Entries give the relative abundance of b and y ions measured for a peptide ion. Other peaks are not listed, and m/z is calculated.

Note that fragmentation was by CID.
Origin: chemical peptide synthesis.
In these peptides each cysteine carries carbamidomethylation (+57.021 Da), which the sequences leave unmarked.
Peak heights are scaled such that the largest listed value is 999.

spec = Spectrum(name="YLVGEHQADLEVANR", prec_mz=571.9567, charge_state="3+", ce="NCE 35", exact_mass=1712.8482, mz=[175.119, 180.603, 230.137, 277.155, 289.162, 294.659, 350.177, 351.201, 360.199, 376.223, 408.714, 414.206, 433.245, 444.233, 449.725, 459.267, 507.238, 508.262, 562.287, 563.780, 576.791, 588.310, 628.301, 641.313, 669.823, 677.836, 699.346, 701.394, 713.354, 719.358, 770.376, 775.900, 816.421, 827.405, 887.458, 898.442, 1013.469, 1015.517, 1126.553, 1255.595, 1338.640], abundance=[2, 1, 6, 145, 23, 5, 2, 21, 144, 33, 4, 3, 7, 1, 17, 183, 67, 10, 25, 53, 1, 110, 209, 16, 301, 123, 7, 33, 25, 999, 5, 45, 24, 3, 6, 9, 27, 4, 15, 12, 1], label=["y1", "y3^2", "y4^2", "b2", "y2", "y5^2", "b6^2", "y6^2", "y3", "b3", "y7^2", "b7^2", "b4", "y8^2", "b8^2", "y4", "b9^2", "y9^2", "b5", "b10^2", "y10^2", "y5", "b11^2", "y11^2", "y12^2", "b12^2", "b6", "y6", "b13^2", "y13^2", "b14^2", "y14^2", "y7", "b7", "y8", "b8", "b9", "y9", "b10", "b11", "y12"])

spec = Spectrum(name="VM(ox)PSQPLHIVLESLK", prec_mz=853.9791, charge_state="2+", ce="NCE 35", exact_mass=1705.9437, mz=[247.111, 260.197, 344.164, 347.229, 401.258, 431.196, 476.271, 510.271, 526.329, 559.254, 574.856, 589.356, 616.347, 638.885, 656.307, 680.868, 682.401, 688.424, 724.384, 730.927, 769.391, 780.926, 801.508, 804.445, 906.450, 938.567, 1019.534, 1051.651, 1118.603, 1148.704, 1231.687, 1276.762, 1360.729, 1363.794, 1447.761, 1460.847, 1560.845], abundance=[5, 6, 12, 16, 3, 9, 11, 2, 2, 28, 9, 23, 8, 8, 10, 24, 24, 36, 31, 999, 23, 25, 39, 78, 14, 29, 24, 9, 18, 194, 10, 32, 22, 13, 7, 143, 10], label=["b2", "y2", "b3", "y3", "y7^2", "b4", "y4", "b9^2", "y9^2", "b5", "y10^2", "y5", "b11^2", "y11^2", "b6", "b12^2", "y12^2", "y6", "b13^2", "y13^2", "b7", "b14^2", "y7", "y14^2", "b8", "y8", "b9", "y9", "b10", "y10", "b11", "y11", "b12", "y12", "b13", "y13", "b14"])

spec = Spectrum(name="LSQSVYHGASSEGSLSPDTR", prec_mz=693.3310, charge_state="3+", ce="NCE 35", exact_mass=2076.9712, mz=[201.123, 244.627, 276.167, 288.143, 329.182, 344.685, 388.201, 391.194, 408.206, 416.214, 416.712, 436.717, 472.235, 481.233, 488.246, 515.282, 515.751, 524.749, 559.267, 568.265, 575.278, 623.789, 632.294, 652.299, 678.346, 688.362, 695.815, 700.824, 752.357, 775.394, 782.355, 795.873, 815.405, 831.890, 832.416, 844.400, 872.426, 875.406, 901.913, 939.435, 943.463, 952.437, 961.458, 982.951, 1030.495, 1048.491, 1117.527, 1135.523, 1246.570, 1263.581, 1303.591, 1390.623, 1503.707, 1590.740], abundance=[5, 14, 245, 11, 14, 11, 10, 17, 26, 25, 25, 1, 34, 20, 519, 44, 57, 25, 64, 37, 999, 166, 28, 174, 79, 26, 4, 17, 494, 156, 237, 521, 64, 40, 404, 15, 7, 180, 184, 126, 136, 30, 39, 55, 73, 16, 41, 17, 35, 2, 11, 15, 8, 5], label=["b2", "y4^2", "y2", "y5^2", "b3", "y6^2", "y7^2", "y3", "b7^2", "b4", "y8^2", "b8^2", "b9^2", "y9^2", "y4", "b5", "b10^2", "y10^2", "b11^2", "y11^2", "y5", "b12^2", "y13^2", "b13^2", "b6", "y6", "b14^2", "y14^2", "b15^2", "y7", "y15^2", "b16^2", "b7", "y16^2", "y8", "b17^2", "b8", "y17^2", "b18^2", "y18^2", "b9", "b19^2", "y9", "y19^2", "b10", "y10", "b11", "y11", "b12", "y13", "b13", "b14", "b15", "b16"])

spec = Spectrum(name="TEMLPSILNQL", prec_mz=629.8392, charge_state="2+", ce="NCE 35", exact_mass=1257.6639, mz=[231.098, 260.160, 362.138, 374.203, 475.222, 487.287, 572.275, 600.372, 659.307, 687.404, 772.391, 784.456, 885.475, 897.540, 999.518, 1028.581, 1127.577], abundance=[88, 60, 250, 165, 870, 420, 108, 105, 21, 54, 647, 999, 318, 89, 111, 38, 78], label=["b2", "y2", "b3", "y3", "b4", "y4", "b5", "y5", "b6", "y6", "b7", "y7", "b8", "y8", "b9", "y9", "b10"])

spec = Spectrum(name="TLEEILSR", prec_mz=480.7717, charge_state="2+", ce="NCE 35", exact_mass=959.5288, mz=[175.119, 215.139, 244.663, 262.151, 309.184, 344.182, 373.706, 375.235, 430.248, 473.224, 488.319, 586.308, 617.362, 699.392, 746.404, 786.424, 859.488], abundance=[19, 293, 4, 166, 1, 74, 35, 191, 20, 73, 98, 86, 202, 94, 999, 22, 5], label=["y1", "b2", "y4^2", "y2", "y5^2", "b3", "y6^2", "y3", "y7^2", "b4", "y4", "b5", "y5", "b6", "y6", "b7", "y7"])

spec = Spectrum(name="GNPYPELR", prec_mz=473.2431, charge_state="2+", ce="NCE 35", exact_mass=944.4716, mz=[172.072, 175.119, 257.653, 269.124, 288.203, 339.184, 387.711, 417.246, 432.188, 444.732, 514.298, 529.241, 658.283, 677.362, 771.367, 774.414], abundance=[41, 1, 1, 6, 9, 2, 999, 3, 66, 4, 142, 1, 3, 15, 2, 165], label=["b2", "y1", "y4^2", "b3", "y2", "y5^2", "y6^2", "y3", "b4", "y7^2", "y4", "b5", "b6", "y5", "b7", "y6"])

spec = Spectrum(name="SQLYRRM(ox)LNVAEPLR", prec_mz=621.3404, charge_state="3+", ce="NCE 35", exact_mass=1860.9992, mz=[175.119, 193.132, 216.098, 288.203, 293.171, 324.677, 329.182, 385.256, 402.727, 456.269, 476.245, 492.245, 514.298, 585.336, 589.809, 639.343, 648.346, 674.861, 684.404, 739.383, 767.420, 798.447, 804.448, 844.451, 911.531, 951.483, 1058.566, 1064.567, 1178.610, 1214.667], abundance=[25, 1, 31, 21, 3, 9, 24, 356, 69, 42, 34, 61, 69, 254, 999, 25, 16, 92, 71, 682, 10, 260, 22, 207, 43, 3, 14, 1, 1, 1], label=["y1", "y3^2", "b2", "y2", "y5^2", "b5^2", "b3", "y3", "b6^2", "y8^2", "b7^2", "b4", "y4", "y5", "b9^2", "b10^2", "b5", "b11^2", "y6", "b12^2", "y12^2", "y7", "b6", "b14^2", "y8", "b7", "y9", "b8", "b9", "y10"])

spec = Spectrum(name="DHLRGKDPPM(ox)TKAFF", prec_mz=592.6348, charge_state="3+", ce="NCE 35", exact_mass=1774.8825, mz=[166.086, 253.093, 261.643, 290.154, 307.171, 313.155, 366.177, 384.192, 429.215, 460.241, 477.741, 508.767, 512.287, 522.278, 535.255, 579.300, 582.285, 599.302, 613.334, 632.809, 696.856, 705.864, 707.395, 732.375, 760.370, 762.406, 805.909, 822.422, 857.423, 919.474, 954.475, 1016.527, 1069.502, 1163.563, 1254.619, 1264.610], abundance=[5, 155, 9, 4, 8, 121, 46, 17, 146, 131, 999, 62, 50, 97, 227, 44, 35, 13, 44, 28, 150, 40, 287, 197, 62, 156, 312, 881, 118, 16, 517, 5, 8, 1, 1, 1], label=["y1", "b2", "b4^2", "b5^2", "y5^2", "y2", "b3", "y3", "y7^2", "b8^2", "y8^2", "b9^2", "y4", "b4", "y9^2", "b5", "b10^2", "y10^2", "y5", "b11^2", "b12^2", "y12^2", "b6", "b13^2", "y6", "y13^2", "b14^2", "b7", "y7", "b8", "y8", "b9", "y9", "b10", "y11", "b11"])

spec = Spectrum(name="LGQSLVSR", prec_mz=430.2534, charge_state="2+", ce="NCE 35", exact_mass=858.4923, mz=[171.113, 175.119, 237.655, 262.151, 281.171, 299.171, 345.201, 361.219, 373.711, 386.203, 474.303, 499.287, 561.336, 598.356, 685.388, 689.394, 746.416], abundance=[113, 77, 14, 547, 9, 313, 779, 918, 25, 151, 359, 367, 999, 181, 43, 242, 326], label=["b2", "y1", "y4^2", "y2", "y5^2", "b3", "y6^2", "y3", "y7^2", "b4", "y4", "b5", "y5", "b6", "b7", "y6", "y7"])

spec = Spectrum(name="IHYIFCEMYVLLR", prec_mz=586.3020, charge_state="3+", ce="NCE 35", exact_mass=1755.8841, mz=[175.119, 201.147, 207.610, 250.681, 251.150, 264.152, 288.203, 332.213, 337.687, 397.733, 401.287, 414.214, 417.702, 462.255, 482.223, 500.355, 527.298, 542.270, 547.744, 615.804, 629.275, 663.419, 672.346, 674.366, 678.809, 735.351, 753.878, 791.893, 794.459, 834.397, 923.502, 963.439, 1083.533, 1094.480, 1257.543, 1343.685], abundance=[31, 13, 5, 20, 24, 5, 153, 125, 12, 124, 464, 48, 154, 41, 602, 797, 110, 206, 999, 290, 914, 937, 48, 104, 582, 270, 48, 125, 444, 66, 118, 207, 5, 105, 15, 1], label=["y1", "y3^2", "b3^2", "y4^2", "b2", "b4^2", "y2", "y5^2", "b5^2", "y6^2", "y3", "b3", "b6^2", "y7^2", "b7^2", "y4", "b4", "y8^2", "b8^2", "y9^2", "b9^2", "y5", "y10^2", "b5", "b10^2", "b11^2", "y11^2", "b12^2", "y6", "b6", "y7", "b7", "y8", "b8", "b9", "y10"])